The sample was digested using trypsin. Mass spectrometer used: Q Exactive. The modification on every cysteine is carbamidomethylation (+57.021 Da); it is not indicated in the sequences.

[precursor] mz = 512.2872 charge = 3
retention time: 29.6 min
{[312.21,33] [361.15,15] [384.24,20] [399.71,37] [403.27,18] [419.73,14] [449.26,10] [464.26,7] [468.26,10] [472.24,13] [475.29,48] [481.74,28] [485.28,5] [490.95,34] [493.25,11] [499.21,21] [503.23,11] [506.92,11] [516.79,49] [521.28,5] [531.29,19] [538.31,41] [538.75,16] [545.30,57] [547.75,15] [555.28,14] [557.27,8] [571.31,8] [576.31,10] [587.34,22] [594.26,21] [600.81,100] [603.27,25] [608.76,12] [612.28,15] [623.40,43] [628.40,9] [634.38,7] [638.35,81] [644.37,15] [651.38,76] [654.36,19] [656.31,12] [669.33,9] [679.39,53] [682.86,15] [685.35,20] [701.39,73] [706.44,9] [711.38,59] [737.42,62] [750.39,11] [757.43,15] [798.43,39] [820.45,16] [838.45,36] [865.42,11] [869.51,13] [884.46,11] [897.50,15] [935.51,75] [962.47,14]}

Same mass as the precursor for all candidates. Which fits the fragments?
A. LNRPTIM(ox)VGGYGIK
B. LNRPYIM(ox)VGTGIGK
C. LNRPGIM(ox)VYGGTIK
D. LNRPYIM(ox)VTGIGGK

C: LNRPGIM(ox)VYGGTIK. Compare the matched b and y ions: 4 for A, 6 for B, 14 for C and 5 for D.

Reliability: very high
Fragment assignments: 475.29 y5, 638.35 y6, 737.42 y7, 884.46 y8, 576.31 y11^2+, 654.36 y12^2+, 711.38 y13^2+, 384.24 b3, 538.31 b5, 651.38 b6, 798.43 b7, 399.71 b7^2+, 897.50 b8, 449.26 b8^2+, 679.39 y13-CH4SO^2+, 464.26 b4-NH3, 521.28 b5-NH3, 623.40 a6, 869.51 a8, 490.95 precursor-CH4SO^3+